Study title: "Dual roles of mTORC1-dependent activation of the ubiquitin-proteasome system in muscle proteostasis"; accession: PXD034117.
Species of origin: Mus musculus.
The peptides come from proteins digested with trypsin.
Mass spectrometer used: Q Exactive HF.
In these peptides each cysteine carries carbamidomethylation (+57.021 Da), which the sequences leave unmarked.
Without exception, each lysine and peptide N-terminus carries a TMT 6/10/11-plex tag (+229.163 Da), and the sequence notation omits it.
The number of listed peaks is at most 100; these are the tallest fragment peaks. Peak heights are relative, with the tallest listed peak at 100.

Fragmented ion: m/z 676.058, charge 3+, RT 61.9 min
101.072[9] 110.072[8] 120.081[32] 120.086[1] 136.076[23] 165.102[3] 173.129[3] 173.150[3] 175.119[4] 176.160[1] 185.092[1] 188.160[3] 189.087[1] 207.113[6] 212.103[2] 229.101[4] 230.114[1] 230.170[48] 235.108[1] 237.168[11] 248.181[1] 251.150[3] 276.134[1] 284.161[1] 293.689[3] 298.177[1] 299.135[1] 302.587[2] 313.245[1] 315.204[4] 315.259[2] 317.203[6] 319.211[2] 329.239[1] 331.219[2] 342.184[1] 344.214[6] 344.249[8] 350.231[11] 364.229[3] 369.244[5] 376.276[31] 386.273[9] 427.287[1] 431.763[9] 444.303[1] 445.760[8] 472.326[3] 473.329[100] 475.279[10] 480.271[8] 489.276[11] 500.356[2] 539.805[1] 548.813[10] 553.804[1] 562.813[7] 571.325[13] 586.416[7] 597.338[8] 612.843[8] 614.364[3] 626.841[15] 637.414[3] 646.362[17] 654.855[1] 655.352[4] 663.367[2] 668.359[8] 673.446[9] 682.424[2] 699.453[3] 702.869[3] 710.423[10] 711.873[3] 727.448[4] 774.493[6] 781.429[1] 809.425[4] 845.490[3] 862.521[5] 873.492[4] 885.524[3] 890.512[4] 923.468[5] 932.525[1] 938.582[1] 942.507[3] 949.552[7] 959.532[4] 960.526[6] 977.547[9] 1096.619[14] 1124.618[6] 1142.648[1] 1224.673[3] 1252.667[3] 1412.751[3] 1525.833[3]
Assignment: RPMLYSFQTSLPK
Reliability: firm
Other possibilities: none close
Molecular formula: C88[13C]8H154N20[15N]2O23S | Theoretical neutral mass: 2025.1487 Da | Bond coverage: 11 of 12 | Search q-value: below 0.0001 | Protein match: Carnitine O-palmitoyltransferase 1, muscle isoform (Cpt1b, Q924X2) | Taxon: Mus musculus | Precursor neutral mass: 2025.152 Da | Residues whose order the peaks leave open: P2-M3
Ions assigned:
473.33  y2
230.17  cleaved tag
120.08  imm. F
376.28  y1
136.08  imm. Y
626.84  b8++
1096.62  a7
237.17  y2++
489.28  b6++
710.42  b4-NH3
977.55  b6
101.07  imm. Q
386.27  b1
673.45  y4
597.34  b3-NH3
480.27  b6-H2O++
668.36  b9-H2O++
445.76  b5++
562.81  b7++
586.42  y3
949.55  a6
960.53  b6-NH3
774.49  y5
1124.62  b7
207.11  int SF-CO
862.52  a5
873.49  b5-NH3
959.53  b6-H2O
890.51  b5
229.10  int PM
727.45  b4
699.45  a4
1224.67  a8
1252.67  b8
1525.83  y11-H2O
711.87  b10-H2O++
364.23  b4++
614.36  b3
885.52  y6-NH3
212.10  int QT-H2O
553.80  b7-H2O++
230.11  int QT
235.11  int SF
298.18  int SLP
189.09  int TS
276.13  int FQ
342.18  int PML